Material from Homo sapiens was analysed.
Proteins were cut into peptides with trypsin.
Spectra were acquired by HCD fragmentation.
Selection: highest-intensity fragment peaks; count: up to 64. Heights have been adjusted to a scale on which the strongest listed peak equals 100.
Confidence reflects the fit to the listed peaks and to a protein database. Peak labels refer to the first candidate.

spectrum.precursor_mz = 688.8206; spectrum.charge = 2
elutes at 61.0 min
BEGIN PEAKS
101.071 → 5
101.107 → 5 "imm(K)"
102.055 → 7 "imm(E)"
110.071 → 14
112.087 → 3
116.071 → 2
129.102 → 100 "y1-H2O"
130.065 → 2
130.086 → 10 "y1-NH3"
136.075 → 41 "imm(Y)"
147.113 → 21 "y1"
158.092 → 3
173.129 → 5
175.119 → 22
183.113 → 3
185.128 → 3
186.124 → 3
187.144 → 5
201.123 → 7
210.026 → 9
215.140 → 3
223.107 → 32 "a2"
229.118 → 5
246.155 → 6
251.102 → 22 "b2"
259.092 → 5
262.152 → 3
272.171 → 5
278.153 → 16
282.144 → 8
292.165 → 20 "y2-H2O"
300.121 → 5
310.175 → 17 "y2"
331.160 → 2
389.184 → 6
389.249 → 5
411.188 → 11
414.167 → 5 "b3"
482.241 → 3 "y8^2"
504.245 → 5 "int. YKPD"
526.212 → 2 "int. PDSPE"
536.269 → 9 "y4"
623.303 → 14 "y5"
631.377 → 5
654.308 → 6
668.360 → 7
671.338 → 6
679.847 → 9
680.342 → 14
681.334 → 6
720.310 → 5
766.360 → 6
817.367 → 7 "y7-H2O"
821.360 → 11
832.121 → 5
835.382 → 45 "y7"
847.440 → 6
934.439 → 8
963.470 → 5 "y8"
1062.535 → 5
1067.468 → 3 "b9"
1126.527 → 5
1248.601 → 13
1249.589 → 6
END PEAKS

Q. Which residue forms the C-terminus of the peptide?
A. Lysine, written K.

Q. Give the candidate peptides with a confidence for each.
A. SYYKPDSPEYK
How sure: firm
Close rivals: none
Probable co-eluting peptide: KGESQTDIEITR, charge 2, m/z 688.85; its peaks: y1 175.12 | b2 186.12 | y3 389.25 | y5 631.38 | y9 1062.54 | y11 1248.60